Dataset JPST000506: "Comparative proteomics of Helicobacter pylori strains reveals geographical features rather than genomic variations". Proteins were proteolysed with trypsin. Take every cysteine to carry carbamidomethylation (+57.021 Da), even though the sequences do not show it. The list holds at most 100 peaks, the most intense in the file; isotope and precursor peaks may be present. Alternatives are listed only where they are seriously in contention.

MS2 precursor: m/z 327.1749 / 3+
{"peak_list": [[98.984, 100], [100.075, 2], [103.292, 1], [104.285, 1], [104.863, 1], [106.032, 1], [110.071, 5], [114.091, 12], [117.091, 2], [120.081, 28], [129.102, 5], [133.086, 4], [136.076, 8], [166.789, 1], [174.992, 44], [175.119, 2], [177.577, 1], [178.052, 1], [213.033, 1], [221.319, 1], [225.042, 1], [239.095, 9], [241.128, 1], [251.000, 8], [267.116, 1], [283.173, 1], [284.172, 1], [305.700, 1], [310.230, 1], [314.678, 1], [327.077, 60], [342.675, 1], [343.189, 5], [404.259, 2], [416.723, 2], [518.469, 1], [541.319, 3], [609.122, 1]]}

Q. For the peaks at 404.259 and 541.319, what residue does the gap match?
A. Peak-to-peak difference 137.060; matches histidine (H), residue mass 137.059.

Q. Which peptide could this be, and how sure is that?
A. FFGSHTKR (confidence 0.99)

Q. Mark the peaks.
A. imm(H) at 110.071, imm(F) at 120.081, y1 at 175.119, y5²⁺ at 314.678, y6²⁺ at 343.189, y3 at 404.259, y7²⁺ at 416.723, y4 at 541.319

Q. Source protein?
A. DNA (cytosine-5-)-methyltransferase (AA977_07230, A0A1A9HDX7, Helicobacter pylori), residues 379 to 386; number of other genes with the same peptide: 2.

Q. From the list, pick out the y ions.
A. y1, y3, y4, y5, y6 and y7.

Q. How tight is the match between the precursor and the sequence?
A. From the calculated m/z, 327.1751, an error of -0.7 ppm follows.

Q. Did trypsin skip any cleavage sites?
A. 1 altogether: after K7.